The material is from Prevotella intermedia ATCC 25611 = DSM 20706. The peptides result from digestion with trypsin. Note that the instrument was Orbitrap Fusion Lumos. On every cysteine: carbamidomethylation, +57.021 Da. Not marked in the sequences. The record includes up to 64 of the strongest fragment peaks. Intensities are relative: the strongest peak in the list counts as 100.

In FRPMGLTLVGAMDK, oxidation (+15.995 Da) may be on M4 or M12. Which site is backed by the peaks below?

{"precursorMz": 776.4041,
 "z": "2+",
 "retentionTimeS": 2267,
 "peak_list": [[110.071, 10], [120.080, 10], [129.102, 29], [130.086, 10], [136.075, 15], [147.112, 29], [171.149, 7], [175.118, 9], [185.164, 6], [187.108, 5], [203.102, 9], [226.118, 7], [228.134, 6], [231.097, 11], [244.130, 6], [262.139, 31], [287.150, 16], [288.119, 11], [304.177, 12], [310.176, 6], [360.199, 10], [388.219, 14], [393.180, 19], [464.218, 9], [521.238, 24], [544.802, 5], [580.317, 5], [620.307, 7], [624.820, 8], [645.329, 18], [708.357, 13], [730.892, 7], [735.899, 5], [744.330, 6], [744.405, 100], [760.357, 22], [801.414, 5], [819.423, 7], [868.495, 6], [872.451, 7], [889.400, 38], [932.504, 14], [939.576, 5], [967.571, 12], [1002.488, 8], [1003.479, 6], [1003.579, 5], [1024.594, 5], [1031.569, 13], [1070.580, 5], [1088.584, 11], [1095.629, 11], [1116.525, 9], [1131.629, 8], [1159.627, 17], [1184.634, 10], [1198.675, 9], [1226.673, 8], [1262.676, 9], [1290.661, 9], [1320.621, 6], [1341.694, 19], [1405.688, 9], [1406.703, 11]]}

M4 bears the modification, and the peptide is FRPM(ox)GLTLVGAMDK. Judged by y3 at 393.180, y5 at 521.238 and b11 at 1159.627, the fit is to M4 and not to M12.

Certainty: 99%
Marked peaks: 147.112 y1 +K | 262.139 y2 +D | 393.180 y3 +M | 464.218 y4 +A | 521.238 y5 +G | 620.307 y6 +V | 624.820 y12²⁺ | 304.177 b2 +FR | 819.423 b7 | 932.504 b8 +L | 1031.569 b9 +V | 1088.584 b10 +G | 544.802 b10²⁺ | 1159.627 b11 +A | 580.317 b11²⁺ | 1290.661 b12 +M | 1405.688 b13 +D | 129.102 y1-H2O | 130.086 y1-NH3 | 244.130 y2-H2O | 1184.634 y12-CH4SO | 287.150 b2-NH3 | 801.414 b7-H2O | 967.571 b9-CH4SO | 1024.594 b10-CH4SO | 1070.580 b10-H2O | 1095.629 b11-CH4SO | 1226.673 b12-CH4SO | 1341.694 b13-CH4SO | 1003.579 a9 | 1131.629 a11 | 1262.676 a12 | 744.405 p-CH4SO²⁺ | 228.134 int(VGA) | 120.080 F immonium | 1406.703 b13 isotope